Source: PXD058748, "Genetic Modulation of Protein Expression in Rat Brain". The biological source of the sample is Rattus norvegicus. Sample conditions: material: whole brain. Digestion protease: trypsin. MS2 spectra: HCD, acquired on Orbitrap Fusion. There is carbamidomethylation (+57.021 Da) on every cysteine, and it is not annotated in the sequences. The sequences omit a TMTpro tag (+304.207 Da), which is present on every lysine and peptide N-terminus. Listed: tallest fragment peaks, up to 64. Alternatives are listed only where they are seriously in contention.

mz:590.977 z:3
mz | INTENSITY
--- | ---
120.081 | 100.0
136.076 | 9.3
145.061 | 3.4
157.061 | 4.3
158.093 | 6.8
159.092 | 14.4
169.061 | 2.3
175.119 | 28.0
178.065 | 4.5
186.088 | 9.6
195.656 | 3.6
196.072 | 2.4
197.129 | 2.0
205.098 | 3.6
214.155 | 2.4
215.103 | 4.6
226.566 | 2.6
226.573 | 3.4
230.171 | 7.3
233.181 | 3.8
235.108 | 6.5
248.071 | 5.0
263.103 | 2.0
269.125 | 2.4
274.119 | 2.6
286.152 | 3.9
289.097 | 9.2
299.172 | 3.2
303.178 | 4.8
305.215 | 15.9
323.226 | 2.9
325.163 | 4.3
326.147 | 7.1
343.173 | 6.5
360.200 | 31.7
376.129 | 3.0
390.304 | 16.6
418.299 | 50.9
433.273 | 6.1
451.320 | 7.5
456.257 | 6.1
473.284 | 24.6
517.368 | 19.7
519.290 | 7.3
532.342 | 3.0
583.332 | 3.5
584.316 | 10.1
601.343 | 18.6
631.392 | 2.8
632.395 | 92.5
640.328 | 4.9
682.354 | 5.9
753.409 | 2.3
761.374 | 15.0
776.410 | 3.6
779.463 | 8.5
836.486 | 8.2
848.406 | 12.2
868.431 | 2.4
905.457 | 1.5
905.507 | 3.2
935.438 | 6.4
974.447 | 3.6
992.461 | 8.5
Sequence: IVDFGSSCQLGQR
Match probability: 0.99
Modified residues: only the fixed ones
Molecular formula: C69[13C]7H124N20[15N]2O24S
Monoisotopic mass: 1769.9055 Da
Intensity explained: 81%
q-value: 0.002
Neutral mass: 1769.909 Da
What each peak is:
120.08  immonium F
632.40  b3
418.30  b1
360.20  y3
175.12  y1
473.28  y4
517.37  b2
601.34  y5
390.30  a1
305.22  intact tag
761.37  y6
848.41  y7
584.32  y5-17
186.09  internal-GQ
289.10  internal-CQ
779.46  b4
992.46  y9
836.49  b5
158.09  y1-17
235.11  internal-DF-28
343.17  y3-17
935.44  y8
456.26  y4-17
248.07  internal-SC
303.18  y2
215.10  internal-VD
286.15  y2-17
974.45  y9-18
205.10  internal-FG
145.06  internal-GS
905.51  b6-18
299.17  internal-QLG
376.13  internal-SCQ
263.10  internal-DF